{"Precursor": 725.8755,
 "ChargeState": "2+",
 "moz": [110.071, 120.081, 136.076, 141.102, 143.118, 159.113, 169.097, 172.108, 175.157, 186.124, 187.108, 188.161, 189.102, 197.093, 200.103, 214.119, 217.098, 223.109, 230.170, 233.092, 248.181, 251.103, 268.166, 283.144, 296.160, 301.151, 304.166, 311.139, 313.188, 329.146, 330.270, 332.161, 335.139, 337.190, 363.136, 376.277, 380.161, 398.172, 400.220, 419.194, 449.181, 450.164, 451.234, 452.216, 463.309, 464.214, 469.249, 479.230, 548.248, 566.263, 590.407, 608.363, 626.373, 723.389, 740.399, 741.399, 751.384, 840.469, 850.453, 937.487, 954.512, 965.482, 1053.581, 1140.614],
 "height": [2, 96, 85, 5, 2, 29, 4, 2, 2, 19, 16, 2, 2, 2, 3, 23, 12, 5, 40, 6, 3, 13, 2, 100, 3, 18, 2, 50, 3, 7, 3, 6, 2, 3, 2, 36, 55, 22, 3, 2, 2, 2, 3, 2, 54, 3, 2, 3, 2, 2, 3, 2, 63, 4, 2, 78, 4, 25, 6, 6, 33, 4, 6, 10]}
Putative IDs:
- FYSVNVDYSK[+229.1629] (prob. 0.99)
Modified residues: a TMT 6/10/11-plex tag on K10
Elemental formula: C65[13C]4H100N13[15N]O20
Calculated monoisotopic mass: 1449.7343 Da
Mass error: +1.5 ppm
Bonds covered: 8 of 9
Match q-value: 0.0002
From protein: Cytochrome c oxidase subunit NDUFA4 (Ndufa4, Q62425)
Protein positions: 65-74
Protein's organism: Mus musculus
Observed mass: 1449.736 Da
Peak assignments: 376.28 -> y1, 463.31 -> y2, 626.37 -> y3, 741.40 -> y4, 840.47 -> y5, 954.51 -> y6, 1053.58 -> y7, 1140.61 -> y8, 311.14 -> b2, 398.17 -> b3, 608.36 -> y3-H2O, 723.39 -> y4-H2O, 937.49 -> y6-NH3, 469.25 -> y6-NH3 2+, 380.16 -> b3-H2O, 479.23 -> b4-H2O, 283.14 -> a2, 159.11 -> int SV-CO, 169.10 -> int SV-H2O, 186.12 -> int VN-CO, 187.11 -> int SV, 214.12 -> int VN, 223.11 -> int YS-CO, 233.09 -> int YS-H2O, 251.10 -> int YS, 301.15 -> int SVN, 313.19 -> int VNV, 329.15 -> int NVD, 400.22 -> int SVNV, 464.21 -> int YSVN, 120.08 -> imm(F), 136.08 -> imm(Y), 230.17 -> cleaved tag

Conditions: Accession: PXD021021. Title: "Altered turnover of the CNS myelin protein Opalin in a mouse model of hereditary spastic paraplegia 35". Species of origin: Mus musculus. Enzyme used for proteolysis: trypsin. These spectra were measured on LTQ Orbitrap Velos. The software merged each recognised isotope cluster into one peak at charge 1.